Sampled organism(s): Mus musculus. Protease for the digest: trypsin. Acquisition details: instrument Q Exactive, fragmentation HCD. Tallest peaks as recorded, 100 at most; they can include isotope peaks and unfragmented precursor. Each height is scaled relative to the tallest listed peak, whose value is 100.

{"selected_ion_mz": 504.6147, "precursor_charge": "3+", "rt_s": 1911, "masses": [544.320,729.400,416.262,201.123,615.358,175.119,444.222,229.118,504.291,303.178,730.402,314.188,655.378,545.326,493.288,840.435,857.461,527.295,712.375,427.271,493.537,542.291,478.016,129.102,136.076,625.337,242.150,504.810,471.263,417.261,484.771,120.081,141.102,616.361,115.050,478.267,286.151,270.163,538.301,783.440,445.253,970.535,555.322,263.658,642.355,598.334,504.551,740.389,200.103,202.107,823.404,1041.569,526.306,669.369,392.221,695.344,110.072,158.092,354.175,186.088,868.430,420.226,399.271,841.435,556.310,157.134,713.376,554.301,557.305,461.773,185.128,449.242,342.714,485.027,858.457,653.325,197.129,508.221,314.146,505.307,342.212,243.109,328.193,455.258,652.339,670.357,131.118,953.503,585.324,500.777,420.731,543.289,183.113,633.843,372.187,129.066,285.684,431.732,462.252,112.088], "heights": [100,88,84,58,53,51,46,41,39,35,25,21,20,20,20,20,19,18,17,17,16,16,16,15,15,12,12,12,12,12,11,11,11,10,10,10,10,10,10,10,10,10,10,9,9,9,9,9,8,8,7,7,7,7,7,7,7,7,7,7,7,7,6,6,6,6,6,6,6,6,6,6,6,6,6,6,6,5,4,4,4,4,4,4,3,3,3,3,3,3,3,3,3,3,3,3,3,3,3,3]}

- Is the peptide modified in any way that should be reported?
  Yep: a diglycine remnant of ubiquitin on K3.

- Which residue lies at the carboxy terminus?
  Residue: arginine (R).

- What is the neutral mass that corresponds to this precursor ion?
  From (m/z − 1.00728) × 3 we get 1510.822 Da.

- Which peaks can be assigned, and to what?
  175.119,y1 +R
303.178,y2 +Q
416.262,y3 +L
544.320,y4 +Q
615.358,y5 +A
729.400,y6 +N
857.461,y7 +Q
970.535,y8 +L
1041.569,y9 +A
642.355,y10^2+ +K(+114.04)
229.118,b2 +VE
471.263,b3 +K(+114.04)
542.291,b4 +A
655.378,b5 +L
328.193,b5^2+
783.440,b6 +Q
392.221,b6^2+
449.242,b7^2+ +N
669.369,b11^2+
158.092,y1-NH3
286.151,y2-NH3
526.306,y4-H2O
527.295,y4-NH3
598.334,y5-NH3
712.375,y6-NH3
840.435,y7-NH3
633.843,y10-NH3^2+
201.123,a2
157.134,int(AL-CO)
185.128,int(AL)
186.088,int(NA)
200.103,int(AQ)
242.150,int(LQ)
243.109,int(QN)
314.146,int(QNA)
354.175,int(EK(+114.04)-H2O)
372.187,int(EK(+114.04))
555.322,int(K(+114.04)ALQ)
556.310,int(EK(+114.04)AL)
112.088,imm(R-NH3)
417.261,y3 13C
543.289,b4 13C
545.326,y4 13C
616.361,y5 13C
713.376,y6-NH3 13C
730.402,y6 13C
841.435,y7-NH3 13C
858.457,y7 13C

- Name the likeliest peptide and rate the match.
  VEK(+114.04)ALQNAQLQR - 0.99

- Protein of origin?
  Putative gag-pol protein (gag-pol, A0A346I7J8), residues 486 to 497; number of other genes with the same peptide: 3.